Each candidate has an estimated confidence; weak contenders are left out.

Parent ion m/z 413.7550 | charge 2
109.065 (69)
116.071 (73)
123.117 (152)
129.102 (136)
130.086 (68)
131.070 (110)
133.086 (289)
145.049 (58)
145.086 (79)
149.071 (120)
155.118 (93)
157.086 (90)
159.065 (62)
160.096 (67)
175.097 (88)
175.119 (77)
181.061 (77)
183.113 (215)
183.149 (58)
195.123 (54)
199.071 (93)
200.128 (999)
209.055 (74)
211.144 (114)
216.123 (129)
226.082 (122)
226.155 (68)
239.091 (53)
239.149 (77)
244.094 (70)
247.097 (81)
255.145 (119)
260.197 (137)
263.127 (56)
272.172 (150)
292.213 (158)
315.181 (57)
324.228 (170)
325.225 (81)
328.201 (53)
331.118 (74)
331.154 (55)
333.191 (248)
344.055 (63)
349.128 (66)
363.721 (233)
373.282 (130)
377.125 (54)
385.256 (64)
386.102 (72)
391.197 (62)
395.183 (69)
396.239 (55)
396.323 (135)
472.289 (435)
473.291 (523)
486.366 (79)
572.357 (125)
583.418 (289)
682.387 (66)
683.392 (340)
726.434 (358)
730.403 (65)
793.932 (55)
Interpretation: ENPLLLK (70%); or anything else (30%)
Assigned peaks: y_5 at 583.418; y_5++ at 292.213; y_2 at 260.197; y_1-H2O at 129.102; y_3 at 373.282; b_2-H2O at 226.082; y_4 at 486.366; b_2 at 244.094; y_1-NH3 at 130.086

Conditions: Sample origin: Streptococcus pneumoniae. Surface proteomics of 11 genetically diverse clinical Streptococcus pneumoniae strains, selected by pan-genome analysis, to find species-specific protein and peptide biomarkers for diagnostics and treatment targets. Each strain was surface-shaved with trypsin in three biological replicates and analysed by label-free LC-MS/MS. The sample was digested using trypsin.